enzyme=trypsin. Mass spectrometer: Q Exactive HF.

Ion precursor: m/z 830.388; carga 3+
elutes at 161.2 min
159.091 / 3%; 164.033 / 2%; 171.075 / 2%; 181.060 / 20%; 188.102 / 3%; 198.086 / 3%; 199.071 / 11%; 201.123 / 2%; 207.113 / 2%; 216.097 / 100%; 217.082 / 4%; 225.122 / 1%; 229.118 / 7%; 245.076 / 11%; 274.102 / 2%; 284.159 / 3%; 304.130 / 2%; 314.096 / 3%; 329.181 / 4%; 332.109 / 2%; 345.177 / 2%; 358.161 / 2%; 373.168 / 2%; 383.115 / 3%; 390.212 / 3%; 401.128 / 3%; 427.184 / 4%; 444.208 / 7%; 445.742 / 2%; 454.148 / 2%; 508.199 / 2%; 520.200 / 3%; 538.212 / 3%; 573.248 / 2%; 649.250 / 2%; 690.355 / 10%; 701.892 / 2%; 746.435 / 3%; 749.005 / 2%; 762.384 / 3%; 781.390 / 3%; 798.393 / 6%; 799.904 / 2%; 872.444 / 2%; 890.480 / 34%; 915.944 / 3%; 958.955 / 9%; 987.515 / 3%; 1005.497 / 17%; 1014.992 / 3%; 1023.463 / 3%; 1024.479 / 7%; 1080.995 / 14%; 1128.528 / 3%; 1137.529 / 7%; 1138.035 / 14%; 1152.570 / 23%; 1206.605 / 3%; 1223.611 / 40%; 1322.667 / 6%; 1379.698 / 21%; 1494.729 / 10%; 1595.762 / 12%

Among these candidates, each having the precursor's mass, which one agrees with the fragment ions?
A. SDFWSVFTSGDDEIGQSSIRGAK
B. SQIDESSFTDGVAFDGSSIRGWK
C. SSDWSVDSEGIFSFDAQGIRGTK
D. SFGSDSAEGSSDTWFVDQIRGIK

B (SQIDESSFTDGVAFDGSSIRGWK). Series b and y, matched ions: 0 for A, 21 for B, 0 for C and 0 for D.

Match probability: 99%
Marked peaks:
  390.212 y3
  746.435 y6
  890.480 y8
  445.742 y8^2
  1005.497 y9
  1152.570 y10
  1223.611 y11
  1322.667 y12
  1379.698 y13
  690.355 y13^2
  1494.729 y14
  1595.762 y15
  798.393 y15^2
  958.955 y18^2
  1023.463 y19^2
  1080.995 y20^2
  1137.529 y21^2
  216.097 b2
  329.181 b3
  444.208 b4
  573.248 b5
  1206.605 y11-NH3
  1128.528 y21-H2O^2
  198.086 b2-H2O
  199.071 b2-NH3
  427.184 b4-NH3
  188.102 a2
  201.123 int. SI
  217.082 int. ES
  229.118 int. ID
  245.076 int. DE
  274.102 int. TDG
  314.096 int. DES-H2O
  332.109 int. DES
  345.177 int. GSSI
  358.161 int. IDE
  373.168 int. TDGV
  159.091 Imm-W
  1138.035 y21^2+i